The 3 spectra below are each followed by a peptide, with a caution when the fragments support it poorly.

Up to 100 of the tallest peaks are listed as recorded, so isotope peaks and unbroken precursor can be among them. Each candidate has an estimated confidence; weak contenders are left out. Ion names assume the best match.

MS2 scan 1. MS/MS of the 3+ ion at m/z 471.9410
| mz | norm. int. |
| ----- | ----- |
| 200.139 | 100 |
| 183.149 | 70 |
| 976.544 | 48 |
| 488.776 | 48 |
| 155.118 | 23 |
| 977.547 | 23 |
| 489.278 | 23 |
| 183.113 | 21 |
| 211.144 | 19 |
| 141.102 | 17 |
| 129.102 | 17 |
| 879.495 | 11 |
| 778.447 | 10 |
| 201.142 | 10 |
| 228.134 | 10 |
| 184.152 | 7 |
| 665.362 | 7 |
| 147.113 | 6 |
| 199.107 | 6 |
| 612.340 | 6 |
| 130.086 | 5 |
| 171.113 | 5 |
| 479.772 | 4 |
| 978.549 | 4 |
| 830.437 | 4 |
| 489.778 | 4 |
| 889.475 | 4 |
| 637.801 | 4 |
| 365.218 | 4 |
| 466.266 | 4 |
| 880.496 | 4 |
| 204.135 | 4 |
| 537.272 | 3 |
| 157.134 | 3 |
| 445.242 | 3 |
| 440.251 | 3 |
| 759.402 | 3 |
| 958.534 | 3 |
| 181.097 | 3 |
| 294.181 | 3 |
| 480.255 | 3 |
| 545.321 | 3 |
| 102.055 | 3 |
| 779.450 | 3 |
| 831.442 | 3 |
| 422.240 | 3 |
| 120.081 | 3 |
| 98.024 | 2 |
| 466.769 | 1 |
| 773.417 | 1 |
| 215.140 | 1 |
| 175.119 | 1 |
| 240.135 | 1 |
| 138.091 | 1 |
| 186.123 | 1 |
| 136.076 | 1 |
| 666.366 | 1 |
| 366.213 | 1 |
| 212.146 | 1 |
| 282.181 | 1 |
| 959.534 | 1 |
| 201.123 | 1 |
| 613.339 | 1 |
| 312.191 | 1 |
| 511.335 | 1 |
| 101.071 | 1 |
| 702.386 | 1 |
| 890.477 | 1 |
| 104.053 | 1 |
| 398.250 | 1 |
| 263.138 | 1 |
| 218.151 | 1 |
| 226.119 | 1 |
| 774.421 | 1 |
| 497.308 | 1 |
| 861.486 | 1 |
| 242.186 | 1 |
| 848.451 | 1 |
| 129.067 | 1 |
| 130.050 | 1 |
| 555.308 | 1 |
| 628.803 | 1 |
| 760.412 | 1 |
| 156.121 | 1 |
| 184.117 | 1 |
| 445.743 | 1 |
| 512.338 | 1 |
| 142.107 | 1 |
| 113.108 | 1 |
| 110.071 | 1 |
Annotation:
y1	147.113
y2	218.151
y3	365.218
y3^2+	183.113
y5	665.362
y6	778.447
y7	879.495
y7^2+	440.251
y8	976.544
y8^2+	488.776
y9^2+	545.321
b2	228.134
y1-18	129.102
y1-17	130.086
y2-17	201.123
y7-18	861.486
y8-18	958.534
y8-18^2+	479.772
a2	200.139
parent-17^3+	466.266
int(PT-28)	171.113
int(PT-18)	181.097
int(IP-28)	183.149
int(PT)	199.107
int(IP)	211.144
int(TL)	215.140
int(IPT-18)	294.181
int(IPT)	312.191
int(PTLK[+57.0215])	497.308
int(PTLK[+57.0215]D)	612.340
int(PTLK[+57.0215]DF)	759.402
imm F	120.081
int(IP-28) isotope	184.152
a2 isotope	201.142
int(IP) isotope	212.146
y8^2+ isotope	489.278
y8^2+ 2nd isotope	489.778
int(PTLK[+57.0215]D) isotope	613.339
y5 isotope	666.366
int(PTLK[+57.0215]DF) isotope	760.412
y6 isotope	779.450
y7 isotope	880.496
y8-18 isotope	959.534
y8 isotope	977.547
y8 2nd isotope	978.549
First choice: NIPIPTLK[+57.0215]DFAK 0.45; NIPIPTLKD[+57.0215]FAK 0.25

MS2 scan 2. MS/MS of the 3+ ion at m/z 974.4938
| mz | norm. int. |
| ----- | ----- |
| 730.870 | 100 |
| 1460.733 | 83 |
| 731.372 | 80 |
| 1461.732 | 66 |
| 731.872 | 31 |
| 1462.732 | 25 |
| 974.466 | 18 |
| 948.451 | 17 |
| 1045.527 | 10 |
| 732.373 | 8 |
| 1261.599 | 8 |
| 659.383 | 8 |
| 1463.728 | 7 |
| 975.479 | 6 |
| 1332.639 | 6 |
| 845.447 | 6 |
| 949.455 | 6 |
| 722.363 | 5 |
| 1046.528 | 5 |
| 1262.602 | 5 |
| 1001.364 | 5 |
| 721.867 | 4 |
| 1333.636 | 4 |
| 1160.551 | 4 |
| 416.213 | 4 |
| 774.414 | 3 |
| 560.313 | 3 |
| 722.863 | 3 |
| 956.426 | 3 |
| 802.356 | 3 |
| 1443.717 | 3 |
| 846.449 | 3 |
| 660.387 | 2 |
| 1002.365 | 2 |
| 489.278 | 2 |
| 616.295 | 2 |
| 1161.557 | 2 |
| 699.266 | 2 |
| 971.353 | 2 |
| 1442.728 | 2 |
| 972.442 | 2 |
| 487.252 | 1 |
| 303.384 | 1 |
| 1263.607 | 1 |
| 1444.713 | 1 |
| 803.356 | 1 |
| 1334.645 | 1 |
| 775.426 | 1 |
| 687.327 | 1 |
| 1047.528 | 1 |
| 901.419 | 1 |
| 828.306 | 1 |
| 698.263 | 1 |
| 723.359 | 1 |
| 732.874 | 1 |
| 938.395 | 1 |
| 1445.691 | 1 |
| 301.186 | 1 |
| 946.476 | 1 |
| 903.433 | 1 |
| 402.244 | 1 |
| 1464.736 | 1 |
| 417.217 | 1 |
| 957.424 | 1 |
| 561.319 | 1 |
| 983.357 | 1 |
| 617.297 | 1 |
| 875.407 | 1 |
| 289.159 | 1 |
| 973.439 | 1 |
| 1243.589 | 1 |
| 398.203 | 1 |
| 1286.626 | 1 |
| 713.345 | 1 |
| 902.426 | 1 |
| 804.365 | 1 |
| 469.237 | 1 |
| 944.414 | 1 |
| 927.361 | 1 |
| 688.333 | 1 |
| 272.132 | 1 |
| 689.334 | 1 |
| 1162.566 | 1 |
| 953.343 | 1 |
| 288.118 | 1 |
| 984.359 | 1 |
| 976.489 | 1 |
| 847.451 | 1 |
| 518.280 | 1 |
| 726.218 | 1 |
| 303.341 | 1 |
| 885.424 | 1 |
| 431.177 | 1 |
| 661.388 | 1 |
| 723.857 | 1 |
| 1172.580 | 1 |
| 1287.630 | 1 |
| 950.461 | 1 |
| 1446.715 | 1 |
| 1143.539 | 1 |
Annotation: -
First choice: none found

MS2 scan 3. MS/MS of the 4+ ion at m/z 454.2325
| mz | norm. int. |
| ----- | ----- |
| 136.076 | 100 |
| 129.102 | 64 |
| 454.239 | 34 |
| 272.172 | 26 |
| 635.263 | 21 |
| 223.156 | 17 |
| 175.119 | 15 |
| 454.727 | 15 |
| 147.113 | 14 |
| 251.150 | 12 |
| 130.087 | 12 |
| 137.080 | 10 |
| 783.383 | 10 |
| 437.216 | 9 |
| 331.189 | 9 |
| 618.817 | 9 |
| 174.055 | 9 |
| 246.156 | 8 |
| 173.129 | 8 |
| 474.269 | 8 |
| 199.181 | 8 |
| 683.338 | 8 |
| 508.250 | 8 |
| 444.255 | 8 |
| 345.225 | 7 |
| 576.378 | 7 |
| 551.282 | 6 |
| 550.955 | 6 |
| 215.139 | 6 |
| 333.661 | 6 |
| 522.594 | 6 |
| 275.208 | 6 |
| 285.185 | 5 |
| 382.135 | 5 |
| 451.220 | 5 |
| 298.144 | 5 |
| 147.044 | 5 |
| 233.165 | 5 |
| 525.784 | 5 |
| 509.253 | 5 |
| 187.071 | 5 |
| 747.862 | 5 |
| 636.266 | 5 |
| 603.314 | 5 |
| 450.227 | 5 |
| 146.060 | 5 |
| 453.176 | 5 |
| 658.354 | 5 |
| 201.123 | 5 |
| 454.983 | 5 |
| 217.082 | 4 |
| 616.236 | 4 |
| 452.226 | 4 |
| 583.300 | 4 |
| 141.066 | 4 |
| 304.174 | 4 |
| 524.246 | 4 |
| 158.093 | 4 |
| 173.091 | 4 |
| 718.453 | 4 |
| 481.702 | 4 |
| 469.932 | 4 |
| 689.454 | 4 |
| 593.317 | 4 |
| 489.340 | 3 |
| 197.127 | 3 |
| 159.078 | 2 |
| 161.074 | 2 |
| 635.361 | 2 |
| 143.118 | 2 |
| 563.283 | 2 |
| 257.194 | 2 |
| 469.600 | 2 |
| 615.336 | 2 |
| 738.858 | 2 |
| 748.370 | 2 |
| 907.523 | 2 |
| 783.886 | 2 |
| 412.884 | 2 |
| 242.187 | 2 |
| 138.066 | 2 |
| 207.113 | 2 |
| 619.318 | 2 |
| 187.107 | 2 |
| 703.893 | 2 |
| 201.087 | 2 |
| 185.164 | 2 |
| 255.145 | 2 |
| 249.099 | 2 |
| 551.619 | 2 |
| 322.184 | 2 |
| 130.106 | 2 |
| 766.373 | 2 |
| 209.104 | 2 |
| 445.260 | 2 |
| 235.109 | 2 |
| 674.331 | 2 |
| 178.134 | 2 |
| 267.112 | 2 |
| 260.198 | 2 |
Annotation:
y1	147.113
y2	275.208
y4	489.340
y6	689.454
y7	907.523
y10^2+	635.361
y11^2+	703.893
y11^3+	469.600
y13^3+	550.955
b5	616.236
y1-18	129.102
y1-17	130.087
int(DEH)	382.135
int(DEHA)	453.176
imm Y	136.076
y1-18 isotope	130.106
imm Y isotope	137.080
y11^3+ isotope	469.932
First choice: YDEHAYKW[+31.9898]LSTLKK 0.75

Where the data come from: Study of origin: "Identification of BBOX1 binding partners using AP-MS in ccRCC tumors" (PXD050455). The sample comes from Homo sapiens. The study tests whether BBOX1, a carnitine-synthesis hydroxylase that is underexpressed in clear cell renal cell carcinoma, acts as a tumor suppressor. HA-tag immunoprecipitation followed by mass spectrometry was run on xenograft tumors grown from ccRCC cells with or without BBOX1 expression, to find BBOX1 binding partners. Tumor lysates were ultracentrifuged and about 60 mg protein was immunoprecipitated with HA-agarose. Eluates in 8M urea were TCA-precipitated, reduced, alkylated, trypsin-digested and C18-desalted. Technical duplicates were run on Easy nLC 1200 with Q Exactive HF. Sample conditions: material: cell-derived xenograft tumor; extract: HA-agarose immunoprecipitate, tryptic digest. The digest was prepared with trypsin. Fragmentation was carried out by HCD, with Q Exactive HF as the instrument.